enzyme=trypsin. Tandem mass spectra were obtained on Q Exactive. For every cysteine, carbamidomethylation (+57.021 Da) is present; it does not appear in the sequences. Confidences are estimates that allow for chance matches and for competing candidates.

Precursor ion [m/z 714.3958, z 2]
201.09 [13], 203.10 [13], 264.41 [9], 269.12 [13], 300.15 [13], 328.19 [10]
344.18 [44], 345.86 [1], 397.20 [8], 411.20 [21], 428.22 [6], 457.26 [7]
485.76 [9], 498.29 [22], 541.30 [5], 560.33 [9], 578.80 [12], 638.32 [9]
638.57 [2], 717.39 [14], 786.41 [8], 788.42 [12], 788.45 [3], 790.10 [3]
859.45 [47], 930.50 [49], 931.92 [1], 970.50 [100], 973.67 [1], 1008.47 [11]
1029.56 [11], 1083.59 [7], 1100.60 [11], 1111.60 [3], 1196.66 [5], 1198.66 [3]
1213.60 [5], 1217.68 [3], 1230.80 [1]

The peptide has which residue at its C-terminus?
Arginine, R.

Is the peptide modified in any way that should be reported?
No modification to report.

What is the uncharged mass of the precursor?
It comes to 1426.777 Da, via (m/z − 1.00728) × 2.

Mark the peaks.
717.39 [y7]; 788.42 [y8 +A]; 859.45 [y9 +A]; 930.50 [y10 +A]; 1029.56 [y11 +V]; 1100.60 [y12 +A]; 328.19 [b3 +VVE]; 498.29 [b5 +AV]; 1111.60 [b12]; 1083.59 [y12-NH3]; 300.15 [int VEA]

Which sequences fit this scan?
#1 VVEAVAAAESALAAR [confident]
Probably co-isolated: TELLPSPEVQWK, charge 2, m/z 713.88; its peaks: 344.18 [b3]; 457.26 [b4]; 786.41 [y6]; 970.50 [y8]; 1196.66 [y10]